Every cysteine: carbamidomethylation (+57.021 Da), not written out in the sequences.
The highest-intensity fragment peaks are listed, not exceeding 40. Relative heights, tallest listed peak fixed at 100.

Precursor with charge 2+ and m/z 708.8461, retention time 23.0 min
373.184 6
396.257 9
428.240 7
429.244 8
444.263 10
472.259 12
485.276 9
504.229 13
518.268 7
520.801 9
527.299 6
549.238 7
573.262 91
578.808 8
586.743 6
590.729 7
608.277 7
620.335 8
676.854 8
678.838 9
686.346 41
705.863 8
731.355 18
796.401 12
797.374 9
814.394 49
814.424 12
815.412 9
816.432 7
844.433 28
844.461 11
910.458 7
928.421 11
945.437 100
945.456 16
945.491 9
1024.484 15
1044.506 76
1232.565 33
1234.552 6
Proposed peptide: ALGMVMQLPEGDR
ID confidence: almost certain, 99%
Could also be: none close
Modified residues: none; Error: -8.8 ppm; Intensity explained: 70%; Cleavages seen: 6 of 12; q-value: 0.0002; Organism: Caulobacter vibrioides
Annotation: 373.184 [b4]; 444.263 [a5]; 472.259 [b5]; 573.262 [y5]; 608.277 [y11-17^2]; 686.346 [y6]; 731.355 [b7]; 796.401 [y7-18]; 797.374 [y7-17]; 814.394 [y7]; 844.433 [b8]; 928.421 [y8-17]; 945.437 [y8]; 1044.506 [y9]; 1232.565 [y11]

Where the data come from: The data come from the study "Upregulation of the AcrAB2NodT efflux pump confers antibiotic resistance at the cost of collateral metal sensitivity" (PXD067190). Derived from Caulobacter vibrioides. The study asks what physiological cost comes from constitutive upregulation of the AcrAB2NodT efflux pump in a Caulobacter vibrioides tipR deletion mutant, which is sensitive to copper and other transition metals. Whole-cell proteomes of exponential-phase cultures, treated with copper for one hour, were analysed by LC-MS/MS. The proteins had been digested by trypsin. MS instrument: timsTOF Pro.